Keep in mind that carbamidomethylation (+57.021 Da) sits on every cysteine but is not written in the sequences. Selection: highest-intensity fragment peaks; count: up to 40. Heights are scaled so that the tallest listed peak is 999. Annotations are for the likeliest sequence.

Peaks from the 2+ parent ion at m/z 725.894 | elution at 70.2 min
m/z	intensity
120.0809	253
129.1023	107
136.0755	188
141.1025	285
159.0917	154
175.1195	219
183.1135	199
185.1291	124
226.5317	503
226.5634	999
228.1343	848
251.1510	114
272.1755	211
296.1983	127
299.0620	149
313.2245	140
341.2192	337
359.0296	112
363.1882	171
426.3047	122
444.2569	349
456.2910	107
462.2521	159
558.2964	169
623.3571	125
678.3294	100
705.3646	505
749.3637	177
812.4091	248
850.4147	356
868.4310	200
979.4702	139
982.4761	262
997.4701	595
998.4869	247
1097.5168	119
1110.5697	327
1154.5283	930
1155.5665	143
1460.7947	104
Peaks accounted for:
363.1882 → y3 +ESK
462.2521 → y4 +V
678.3294 → y6 +SE
749.3637 → y7 +A
850.4147 → y8 +T
997.4701 → y9 +F
1110.5697 → y10 +L
228.1343 → b3 +GAV
341.2192 → b4 +L
129.1023 → y1-H2O
979.4702 → y9-H2O
313.2245 → a4
120.0809 → immonium F
Likeliest peptide: GAVLLFTASEVESK (very high, 99%)
Modifications: none
Backbone bonds with an ion: 8 of 13
Precursor neutral mass: 1449.773 Da
Residues the ladder does not order: G1-V3, S9-E10, E12-K14

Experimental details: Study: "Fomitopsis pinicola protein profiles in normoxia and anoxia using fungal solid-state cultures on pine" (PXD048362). Species of origin: Fomitopsis pinicola. The protein sample was treated with trypsin for digestion. Analysis was carried out on Orbitrap Exploris 480.